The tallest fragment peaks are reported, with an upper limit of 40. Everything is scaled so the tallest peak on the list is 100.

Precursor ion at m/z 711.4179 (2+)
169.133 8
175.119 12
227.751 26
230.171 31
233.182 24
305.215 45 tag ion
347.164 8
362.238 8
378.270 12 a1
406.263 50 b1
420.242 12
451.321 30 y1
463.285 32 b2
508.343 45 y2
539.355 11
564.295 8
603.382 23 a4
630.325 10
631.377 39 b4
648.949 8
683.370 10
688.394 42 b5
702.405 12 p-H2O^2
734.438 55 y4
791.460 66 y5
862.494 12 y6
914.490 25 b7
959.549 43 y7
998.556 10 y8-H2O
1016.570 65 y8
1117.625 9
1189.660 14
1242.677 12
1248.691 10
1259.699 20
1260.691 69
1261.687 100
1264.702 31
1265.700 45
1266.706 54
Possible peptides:
1. [TMTpro]-TGPAGPEGK[TMTpro] - almost certain
Mods: a TMTpro tag on the N-terminus and a TMTpro tag on K9
Molecular formula: C50[13C]14H106N12[15N]4O19
Backbone bonds with an ion: 7 of 8
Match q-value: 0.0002
Protein match: Microtubule-associated serine/threonine-protein kinase 2 (MAST2, Q6P0Q8)
Stretches of unproven order: P6-E7

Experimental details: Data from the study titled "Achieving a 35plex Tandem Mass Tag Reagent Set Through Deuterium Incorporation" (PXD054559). Organism: Homo sapiens. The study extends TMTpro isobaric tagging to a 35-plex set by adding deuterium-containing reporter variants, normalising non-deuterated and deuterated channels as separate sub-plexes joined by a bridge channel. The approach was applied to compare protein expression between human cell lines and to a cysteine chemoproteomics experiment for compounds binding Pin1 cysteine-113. Experimental condition: material: cells. For digestion, trypsin was used. Fragmentation | HCD.